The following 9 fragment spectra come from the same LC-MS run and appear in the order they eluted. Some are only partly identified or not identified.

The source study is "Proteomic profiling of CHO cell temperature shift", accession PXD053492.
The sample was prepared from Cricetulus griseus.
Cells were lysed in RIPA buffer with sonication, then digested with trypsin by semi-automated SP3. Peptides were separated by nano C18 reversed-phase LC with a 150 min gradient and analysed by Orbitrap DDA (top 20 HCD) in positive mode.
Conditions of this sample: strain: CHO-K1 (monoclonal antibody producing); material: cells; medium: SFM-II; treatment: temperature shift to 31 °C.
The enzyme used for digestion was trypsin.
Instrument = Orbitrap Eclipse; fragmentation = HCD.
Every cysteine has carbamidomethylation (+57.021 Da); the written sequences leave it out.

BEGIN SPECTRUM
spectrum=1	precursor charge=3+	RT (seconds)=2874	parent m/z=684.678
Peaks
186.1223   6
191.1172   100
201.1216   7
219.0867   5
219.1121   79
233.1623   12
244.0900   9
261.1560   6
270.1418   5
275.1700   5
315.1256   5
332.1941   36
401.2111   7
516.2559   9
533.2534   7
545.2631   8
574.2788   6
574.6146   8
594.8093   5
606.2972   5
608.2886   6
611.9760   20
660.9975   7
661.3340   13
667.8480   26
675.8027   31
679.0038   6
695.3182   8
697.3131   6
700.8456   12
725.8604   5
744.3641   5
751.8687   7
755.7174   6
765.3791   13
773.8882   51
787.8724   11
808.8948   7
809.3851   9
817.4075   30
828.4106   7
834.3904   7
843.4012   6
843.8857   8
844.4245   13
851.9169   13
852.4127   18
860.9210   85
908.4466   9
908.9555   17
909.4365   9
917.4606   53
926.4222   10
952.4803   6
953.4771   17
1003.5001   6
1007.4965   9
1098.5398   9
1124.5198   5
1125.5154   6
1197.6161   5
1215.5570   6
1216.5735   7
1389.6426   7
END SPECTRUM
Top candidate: AFLSSPDHVNRPINGN(+0.98)GKQ (confidence 80%) or AFLSSPDHVNRPIN(+0.98)GNGKQ (confidence 15%)
Assigned peaks for the first candidate: 191.1172 -> a2 | 860.9210 -> b16^2 | 219.1121 -> b2 | 917.4606 -> y17^2 | 773.8882 -> y14^2 | 332.1941 -> b3 | 817.4075 -> y15^2 | 667.8480 -> y12^2 | 611.9760 -> y17^3 | 852.4127 -> b16-NH3^2 | 953.4771 -> b18^2 | 908.9555 -> y17-NH3^2 | 765.3791 -> y14-NH3^2 | 661.3340 -> b12^2 | 851.9169 -> b16-H2O^2 | 908.4466 -> y17-H2O^2 | 574.6146 -> y16^3 isotope | 201.1216 -> int LS | 660.9975 -> y18^3 | 808.8948 -> y15-NH3^2 | 828.4106 -> y8 | 574.2788 -> y16^3 | 679.0038 -> p-NH3^3 | 186.1223 -> int GK | 275.1700 -> y2

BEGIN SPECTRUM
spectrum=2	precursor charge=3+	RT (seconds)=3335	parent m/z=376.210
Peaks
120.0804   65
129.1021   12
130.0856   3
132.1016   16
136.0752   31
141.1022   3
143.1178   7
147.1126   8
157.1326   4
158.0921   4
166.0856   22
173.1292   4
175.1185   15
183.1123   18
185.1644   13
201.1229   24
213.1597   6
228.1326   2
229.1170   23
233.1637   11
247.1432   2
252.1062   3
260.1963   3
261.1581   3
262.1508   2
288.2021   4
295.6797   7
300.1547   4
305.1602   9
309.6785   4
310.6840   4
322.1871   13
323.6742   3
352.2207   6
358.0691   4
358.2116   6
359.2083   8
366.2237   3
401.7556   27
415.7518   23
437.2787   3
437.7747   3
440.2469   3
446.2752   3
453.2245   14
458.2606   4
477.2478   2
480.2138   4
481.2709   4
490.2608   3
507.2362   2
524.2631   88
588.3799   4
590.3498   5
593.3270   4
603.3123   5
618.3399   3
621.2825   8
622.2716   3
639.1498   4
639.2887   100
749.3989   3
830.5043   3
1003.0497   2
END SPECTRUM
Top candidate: VLNHRPIMF (confidence 55%)
Assigned peaks: 120.0804 -> immonium F | 415.7518 -> b7^2 | 166.0856 -> y1 | 185.1644 -> a2 | 359.2083 -> b6^2 | 213.1597 -> b2 | 310.6840 -> b5^2 | 481.2709 -> b8^2 | 830.5043 -> b7 | 323.6742 -> y5-NH3^2

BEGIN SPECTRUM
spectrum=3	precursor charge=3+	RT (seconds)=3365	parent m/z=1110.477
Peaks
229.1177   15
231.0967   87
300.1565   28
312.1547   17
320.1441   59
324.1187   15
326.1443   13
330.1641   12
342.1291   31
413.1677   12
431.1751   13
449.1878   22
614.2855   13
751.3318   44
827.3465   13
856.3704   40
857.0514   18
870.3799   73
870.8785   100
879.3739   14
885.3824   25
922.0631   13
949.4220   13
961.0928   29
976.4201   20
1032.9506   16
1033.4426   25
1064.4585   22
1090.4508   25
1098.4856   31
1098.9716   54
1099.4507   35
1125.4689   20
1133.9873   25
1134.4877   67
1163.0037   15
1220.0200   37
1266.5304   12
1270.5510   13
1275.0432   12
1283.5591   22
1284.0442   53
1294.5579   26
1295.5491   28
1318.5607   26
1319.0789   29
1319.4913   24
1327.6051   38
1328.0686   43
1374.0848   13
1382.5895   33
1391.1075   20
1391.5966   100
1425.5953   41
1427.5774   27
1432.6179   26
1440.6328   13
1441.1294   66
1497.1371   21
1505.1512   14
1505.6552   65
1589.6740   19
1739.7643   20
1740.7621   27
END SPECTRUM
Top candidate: AEVAAGDHPTDTEMKGEPN(+0.98)NMAGNQSQVETEA (confidence 80%) or AEVAAGDHPTDTEMKGEPNN(+0.98)MAGNQSQVETEA (confidence 10%) or AEVAAGDHPTDTEMKGEPNNMAGN(+0.98)QSQVETEA (confidence 5%)
Assigned peaks for the first candidate: 870.8785 -> b17^2 isotope | 1391.5966 -> b27^2 | 231.0967 -> int TE | 870.3799 -> b17^2 | 1134.4877 -> b22^2 | 1441.1294 -> b28^2 | 1505.6552 -> b29^2 | 320.1441 -> y3 | 1098.9716 -> b21^2 | 1284.0442 -> b25^2 | 751.3318 -> b8 | 1425.5953 -> b14 | 1220.0200 -> b24^2 | 1382.5895 -> b27-H2O^2 | 342.1291 -> int EPN(+0.98) | 300.1565 -> b3 | 1740.7621 -> b17 isotope | 1432.6179 -> b28-NH3^2 | 1294.5579 -> b13 | 1318.5607 -> b26-H2O^2 | 1090.4508 -> b21-NH3^2 | 1033.4426 -> b20^2 | 449.1878 -> y4 | 1064.4585 -> b11 | 1497.1371 -> b29-NH3^2 | 976.4201 -> b19^2 | 1125.4689 -> b22-H2O^2 | 1739.7643 -> b17 | 312.1547 -> int VET-H2O | 1163.0037 -> b23^2 | 229.1177 -> int EV | 324.1187 -> int EPN(+0.98)-H2O | 949.4220 -> b10 | 431.1751 -> y4-H2O | 614.2855 -> b7 | 330.1641 -> int VET | 1275.0432 -> b25-H2O^2

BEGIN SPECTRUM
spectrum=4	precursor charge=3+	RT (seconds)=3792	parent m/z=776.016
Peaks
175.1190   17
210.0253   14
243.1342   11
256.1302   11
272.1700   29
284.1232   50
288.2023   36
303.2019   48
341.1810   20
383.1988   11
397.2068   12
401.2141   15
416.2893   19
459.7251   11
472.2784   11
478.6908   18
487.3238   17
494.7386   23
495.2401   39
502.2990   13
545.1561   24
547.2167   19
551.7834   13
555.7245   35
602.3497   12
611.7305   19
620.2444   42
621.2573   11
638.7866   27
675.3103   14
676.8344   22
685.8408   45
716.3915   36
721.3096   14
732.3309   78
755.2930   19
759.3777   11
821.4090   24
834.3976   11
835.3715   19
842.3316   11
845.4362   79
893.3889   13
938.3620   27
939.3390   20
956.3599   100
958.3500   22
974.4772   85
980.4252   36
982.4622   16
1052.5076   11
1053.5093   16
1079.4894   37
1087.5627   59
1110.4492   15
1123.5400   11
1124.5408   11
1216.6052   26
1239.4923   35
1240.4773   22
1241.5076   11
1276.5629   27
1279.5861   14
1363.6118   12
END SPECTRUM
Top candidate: CCSHPLSNPGELEENDAIGVK (confidence 99%)
Formula: C95H152N28O36S2; Calculated mass: 2325.0365 Da; Bonds covered: 13 of 20; Residues the ladder does not order: C1-H4, P5-L6, P9-G10, G19-K21
Assigned peaks: 956.3599 -> b8 | 974.4772 -> y9 | 845.4362 -> y8 | 1087.5627 -> y10 | 284.1232 -> int PGE | 303.2019 -> y3 | 685.8408 -> y13^2 | 620.2444 -> b11^2 | 716.3915 -> y7 | 555.7245 -> b10^2 | 1239.4923 -> b11 | 938.3620 -> b8-H2O | 1216.6052 -> y11 | 545.1561 -> b4 | 676.8344 -> y13-H2O^2 | 939.3390 -> b8-NH3 | 611.7305 -> b11-NH3^2 | 547.2167 -> b10-NH3^2 | 416.2893 -> y4 | 755.2930 -> b6 | 478.6908 -> b8^2 | 487.3238 -> y5 | 1110.4492 -> b10 | 397.2068 -> int PGEL | 602.3497 -> y6 | 243.1342 -> int EL | 842.3316 -> b7 | 834.3976 -> y16-NH3^2

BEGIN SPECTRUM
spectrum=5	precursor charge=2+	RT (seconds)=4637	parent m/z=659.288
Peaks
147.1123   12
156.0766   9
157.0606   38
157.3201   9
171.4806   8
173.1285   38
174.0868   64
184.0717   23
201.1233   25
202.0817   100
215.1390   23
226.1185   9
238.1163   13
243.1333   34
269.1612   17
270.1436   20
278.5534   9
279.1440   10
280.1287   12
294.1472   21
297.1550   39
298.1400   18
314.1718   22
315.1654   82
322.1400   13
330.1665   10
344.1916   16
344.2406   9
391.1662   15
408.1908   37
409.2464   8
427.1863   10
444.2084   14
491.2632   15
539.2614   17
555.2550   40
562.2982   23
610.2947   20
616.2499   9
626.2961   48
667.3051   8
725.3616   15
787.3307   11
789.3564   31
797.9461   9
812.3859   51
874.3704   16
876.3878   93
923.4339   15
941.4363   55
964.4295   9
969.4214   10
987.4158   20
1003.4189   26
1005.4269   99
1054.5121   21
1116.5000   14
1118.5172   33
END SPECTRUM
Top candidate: NSLESCAFNM(+15.99)K selected as M+1 (confidence 99%)
Formula: C53H85N15O20S2; Calculated mass: 1315.5537 Da; Bonds covered: 8 of 10; Residues the ladder does not order: N1-S2, S5-C6
Assigned peaks: 202.0817 -> b2 | 315.1654 -> b3 | 174.0868 -> a2 | 626.2961 -> y5 | 555.2550 -> y4 | 297.1550 -> b3-H2O | 173.1285 -> int SL-CO | 408.1908 -> y3 | 243.1333 -> int LE | 201.1233 -> int SL | 215.1390 -> int LE-CO | 562.2982 -> y5-CH4SO | 184.0717 -> b2-H2O | 294.1472 -> y2 | 298.1400 -> b3-NH3 | 344.1916 -> y3-CH4SO | 391.1662 -> y3-NH3 | 491.2632 -> y4-CH4SO | 444.2084 -> b4 | 147.1123 -> y1 | 330.1665 -> int SLE

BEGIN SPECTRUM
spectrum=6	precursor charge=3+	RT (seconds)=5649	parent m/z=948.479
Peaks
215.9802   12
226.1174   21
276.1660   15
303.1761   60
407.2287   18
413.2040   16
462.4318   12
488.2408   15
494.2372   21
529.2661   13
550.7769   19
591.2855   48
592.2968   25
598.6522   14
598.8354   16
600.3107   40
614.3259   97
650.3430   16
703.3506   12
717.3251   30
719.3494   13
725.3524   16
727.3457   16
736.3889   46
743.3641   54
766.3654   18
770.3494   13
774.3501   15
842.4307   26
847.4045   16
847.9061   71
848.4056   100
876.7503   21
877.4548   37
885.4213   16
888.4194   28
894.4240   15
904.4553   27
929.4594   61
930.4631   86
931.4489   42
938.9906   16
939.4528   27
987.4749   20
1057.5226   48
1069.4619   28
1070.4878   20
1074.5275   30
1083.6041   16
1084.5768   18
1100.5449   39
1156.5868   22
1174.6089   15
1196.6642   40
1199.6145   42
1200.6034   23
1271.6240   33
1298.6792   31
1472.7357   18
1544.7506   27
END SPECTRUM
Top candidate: DRATFPQNGLVVSSVDVQSVEPVDQR selected as M+1 (confidence 99%)
Formula: C121H196N36O43; Calculated mass: 2841.4257 Da; Bonds covered: 14 of 25; Residues the ladder does not order: D1-F5, P6-G9, P22-D24, Q25-R26
Assigned peaks: 614.3259 -> y5 | 930.4631 -> y8 isotope | 929.4594 -> y8 | 303.1761 -> y2 | 743.3641 -> y6 | 591.2855 -> b5 | 1057.5226 -> y9 | 1199.6145 -> b11 | 600.3107 -> b11^2 | 1100.5449 -> b10 | 1271.6240 -> y11 | 1298.6792 -> b12 | 1544.7506 -> y14 | 842.4307 -> y7 | 1156.5868 -> y10 | 226.1174 -> int PQ | 494.2372 -> b9^2 | 987.4749 -> b9 | 550.7769 -> b10^2 | 1472.7357 -> b14 | 413.2040 -> y7-NH3^2 | 725.3524 -> y6-H2O | 529.2661 -> y9^2

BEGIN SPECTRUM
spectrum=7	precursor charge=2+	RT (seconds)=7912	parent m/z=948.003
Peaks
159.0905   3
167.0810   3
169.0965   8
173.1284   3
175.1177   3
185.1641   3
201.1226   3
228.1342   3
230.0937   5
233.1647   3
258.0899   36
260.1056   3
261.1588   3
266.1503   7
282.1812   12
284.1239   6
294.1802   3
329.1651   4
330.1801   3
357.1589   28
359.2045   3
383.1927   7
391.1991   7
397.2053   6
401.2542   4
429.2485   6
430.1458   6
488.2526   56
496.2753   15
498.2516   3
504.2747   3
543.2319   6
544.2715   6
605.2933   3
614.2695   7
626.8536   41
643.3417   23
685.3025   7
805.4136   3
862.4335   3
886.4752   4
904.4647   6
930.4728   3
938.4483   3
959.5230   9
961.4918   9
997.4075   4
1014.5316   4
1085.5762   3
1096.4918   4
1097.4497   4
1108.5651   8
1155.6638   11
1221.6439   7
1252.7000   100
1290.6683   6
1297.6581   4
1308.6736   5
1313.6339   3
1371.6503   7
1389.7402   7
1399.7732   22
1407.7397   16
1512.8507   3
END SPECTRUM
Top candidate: GLYGIKDDVFLSVPCVL (confidence 99%)
Formula: C88H139N19O25S; Calculated mass: 1893.9910 Da; Bonds covered: 8 of 16; Residues the ladder does not order: G1-G4, K6-D8, P14-L17
Assigned peaks: 488.2526 -> y4 | 357.1589 -> int VPC | 1407.7397 -> b13 | 961.4918 -> b9 | 1108.5651 -> b10 | 1389.7402 -> b13-H2O | 391.1991 -> b4 | 1221.6439 -> b11 | 1290.6683 -> b12-H2O | 1308.6736 -> b12 | 862.4335 -> b8 | 504.2747 -> b5

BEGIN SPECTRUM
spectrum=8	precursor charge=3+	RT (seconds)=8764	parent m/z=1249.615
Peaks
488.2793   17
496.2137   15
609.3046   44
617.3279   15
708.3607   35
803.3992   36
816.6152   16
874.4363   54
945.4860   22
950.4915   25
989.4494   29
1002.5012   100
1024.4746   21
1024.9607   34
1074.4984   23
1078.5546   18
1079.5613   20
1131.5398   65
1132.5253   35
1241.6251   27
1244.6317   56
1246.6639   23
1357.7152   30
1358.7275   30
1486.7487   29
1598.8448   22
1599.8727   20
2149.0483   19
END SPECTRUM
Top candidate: HSEAAIVLEQYAQ(+0.98)DYEEAVLQLLEGAAWEEALR selected as M+1 (confidence 45%) or HSEAAIVLEQYAQDYEEAVLQLLEGAAWEEALR selected as M+2 (confidence 45%)
Assigned peaks for the first candidate: 1002.5012 -> y9 | 1131.5398 -> y10 | 1244.6317 -> y11 | 874.4363 -> y7 | 609.3046 -> b6 | 803.3992 -> y6 | 708.3607 -> b7 | 1024.9607 -> b18^2 | 1358.7275 -> y12 isotope | 1357.7152 -> y12 | 989.4494 -> b17^2 | 1241.6251 -> b11 | 950.4915 -> b9 | 1074.4984 -> b19^2 | 1598.8448 -> y14 | 945.4860 -> y8 | 1079.5613 -> b10 isotope | 1078.5546 -> b10 | 488.2793 -> y4 | 496.2137 -> b5 | 617.3279 -> y5

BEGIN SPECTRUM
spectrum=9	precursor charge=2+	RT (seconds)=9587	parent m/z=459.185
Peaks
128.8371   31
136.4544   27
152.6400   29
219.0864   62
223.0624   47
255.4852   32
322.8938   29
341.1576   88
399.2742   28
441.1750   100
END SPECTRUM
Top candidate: not identified